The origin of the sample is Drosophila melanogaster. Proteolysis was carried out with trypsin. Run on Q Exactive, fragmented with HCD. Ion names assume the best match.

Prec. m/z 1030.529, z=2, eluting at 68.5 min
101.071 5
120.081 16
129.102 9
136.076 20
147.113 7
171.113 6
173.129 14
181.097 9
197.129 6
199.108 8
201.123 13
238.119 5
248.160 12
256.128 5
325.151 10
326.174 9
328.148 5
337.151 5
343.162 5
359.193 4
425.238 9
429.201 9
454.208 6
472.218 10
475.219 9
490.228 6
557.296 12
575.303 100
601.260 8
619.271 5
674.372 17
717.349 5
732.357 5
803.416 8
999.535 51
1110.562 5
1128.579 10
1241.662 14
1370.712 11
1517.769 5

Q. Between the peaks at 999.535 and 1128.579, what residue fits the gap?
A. A gap of 129.044 fits glutamate (E), residue mass 129.043.

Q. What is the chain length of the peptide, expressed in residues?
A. It has 19 residues.

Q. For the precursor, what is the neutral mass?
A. 2059.043 Da, calculated as (m/z − 1.00728) × 2.

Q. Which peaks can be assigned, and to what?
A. [(575.303, "y5"), (999.535, "y9"), (674.372, "y6"), (120.081, "immonium F"), (1241.662, "y11"), (173.129, "a2"), (201.123, "b2"), (248.160, "y2"), (557.296, "y5-H2O"), (1370.712, "y12"), (1128.579, "y10"), (425.238, "internal-PVEV"), (129.102, "y1-H2O"), (181.097, "internal-PT-H2O"), (475.219, "internal-PTFE"), (429.201, "internal-PTET"), (326.174, "internal-EPV"), (803.416, "y7"), (199.108, "internal-PT"), (147.113, "y1"), (171.113, "internal-PT-CO"), (197.129, "internal-PV"), (1517.769, "y13"), (256.128, "internal-GPT"), (343.162, "internal-SGPT"), (717.349, "internal-PTFELE"), (328.148, "internal-PTE"), (1110.562, "y10-H2O"), (238.119, "internal-GPT-H2O"), (359.193, "y3-H2O")]

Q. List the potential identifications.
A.
#1 SISGPTFELEPVEVPTETK (prob. 99%)

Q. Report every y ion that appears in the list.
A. y1, y2, y5, y6, y7, y9, y10, y11, y12 and y13.